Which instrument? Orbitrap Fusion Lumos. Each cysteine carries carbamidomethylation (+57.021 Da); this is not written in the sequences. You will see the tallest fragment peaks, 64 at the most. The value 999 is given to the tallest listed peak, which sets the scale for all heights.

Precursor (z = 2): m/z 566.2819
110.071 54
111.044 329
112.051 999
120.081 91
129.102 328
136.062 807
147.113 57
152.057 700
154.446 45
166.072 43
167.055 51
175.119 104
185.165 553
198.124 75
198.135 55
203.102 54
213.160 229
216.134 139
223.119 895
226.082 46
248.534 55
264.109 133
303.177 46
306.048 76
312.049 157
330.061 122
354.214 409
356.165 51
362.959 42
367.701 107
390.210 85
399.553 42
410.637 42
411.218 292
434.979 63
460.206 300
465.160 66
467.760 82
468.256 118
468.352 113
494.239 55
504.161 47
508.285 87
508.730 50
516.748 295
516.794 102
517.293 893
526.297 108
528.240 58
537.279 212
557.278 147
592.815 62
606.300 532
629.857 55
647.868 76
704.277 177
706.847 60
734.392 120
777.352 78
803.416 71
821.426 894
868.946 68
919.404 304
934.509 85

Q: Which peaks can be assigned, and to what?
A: 175.119 -> y1, 303.177 -> y2, 390.210 -> y3, 537.279 -> y4, 704.277 -> y5, 919.404 -> y7, 460.206 -> y7++, 516.748 -> y8++, 213.160 -> b2, 606.300 -> y5-H3PO4, 734.392 -> y6-H3PO4, 367.701 -> y6-H3PO4++, 821.426 -> y7-H3PO4, 411.218 -> y7-H3PO4++, 934.509 -> y8-H3PO4, 467.760 -> y8-H3PO4++, 185.165 -> a2, 517.293 -> prec-H3PO4++, 557.278 -> prec-H2O++, 198.124 -> internal SK-H2O, 216.134 -> internal SK, 120.081 -> immonium F

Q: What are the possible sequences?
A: VLSKS[Phospho]FSQR
Match probability: 99%

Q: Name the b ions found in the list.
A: b2.